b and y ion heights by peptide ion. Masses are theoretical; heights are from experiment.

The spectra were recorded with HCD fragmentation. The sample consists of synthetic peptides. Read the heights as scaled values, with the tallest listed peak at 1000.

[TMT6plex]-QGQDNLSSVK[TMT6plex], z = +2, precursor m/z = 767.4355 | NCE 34
(358.229,390) <b1>, (376.276,1000) <y1>, (415.250,180) <b2>, (543.309,220) <b3>, (562.376,240) <y3>
(649.408,470) <y4>, (658.336,770) <b4>, (762.492,170) <y5>, (772.379,310) <b5>, (876.535,600) <y6>
(885.463,230) <b6>, (972.495,170) <b7>, (1059.527,190) <b8>, (1158.595,140) <b9>, (1176.642,360) <y9>

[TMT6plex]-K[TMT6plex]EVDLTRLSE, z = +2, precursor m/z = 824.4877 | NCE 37
(148.060,60) <y1>, (235.092,60) <y2>, (504.278,90) <y4>, (522.329,120) <b5 2+>, (572.853,130) <b6 2+>
(587.428,200) <b1>, (605.325,70) <y5>, (650.903,250) <b7 2+>, (707.445,30) <b8 2+>, (716.471,170) <b2>
(718.409,1000) <y6>, (750.961,140) <b9 2+>, (833.436,50) <y7>, (930.566,590) <b4>, (932.505,120) <y8>
(1043.650,60) <b5>, (1061.547,80) <y9>, (1144.698,40) <b6>

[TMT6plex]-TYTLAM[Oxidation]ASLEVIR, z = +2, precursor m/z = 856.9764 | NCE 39
(175.119,1000) <y1>, (288.203,140) <y2>, (331.218,850) <b1>, (387.271,480) <y3>, (494.281,530) <b2>
(516.314,80) <y4>, (595.329,770) <b3>, (629.398,360) <y5>, (708.413,550) <b4>, (716.430,140) <y6>
(779.450,690) <b5>, (787.467,350) <y7>, (926.485,50) <b6>, (934.503,100) <y8>, (1084.555,50) <b8>

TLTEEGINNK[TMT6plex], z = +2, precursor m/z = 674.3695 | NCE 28
(215.139,240) <b2>, (316.187,140) <b3>, (376.276,250) <y1>, (387.737,40) <y5 2+>, (445.229,90) <b4>
(452.258,120) <y6 2+>, (490.319,320) <y2>, (516.780,70) <y7 2+>, (567.304,360) <y8 2+>, (574.272,90) <b5>
(604.362,1000) <y3>, (623.846,100) <y9 2+>, (631.293,100) <b6>, (717.446,180) <y4>, (744.377,60) <b7>
(774.467,790) <y5>, (903.510,330) <y6>, (1032.552,110) <y7>, (1133.600,120) <y8>

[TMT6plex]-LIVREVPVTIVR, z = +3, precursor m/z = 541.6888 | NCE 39
(175.119,1000) <y1>, (274.187,60) <y2>, (342.724,230) <y6 2+>, (343.254,150) <b1>, (356.258,370) <b4 2+>
(387.271,60) <y3>, (420.779,370) <b5 2+>, (456.338,440) <b2>, (470.313,280) <b6 2+>, (488.319,290) <y4>
(518.839,110) <b7 2+>, (534.830,30) <y9 2+>, (555.407,220) <b3>, (568.374,370) <b8 2+>, (584.364,50) <y10 2+>
(587.388,150) <y5>, (618.898,900) <b9 2+>, (640.906,130) <y11 2+>, (675.440,400) <b10 2+>, (684.440,970) <y6>
(724.974,160) <b11 2+>, (783.509,170) <y7>, (912.551,130) <y8>, (939.619,20) <b6>, (1236.788,40) <b9>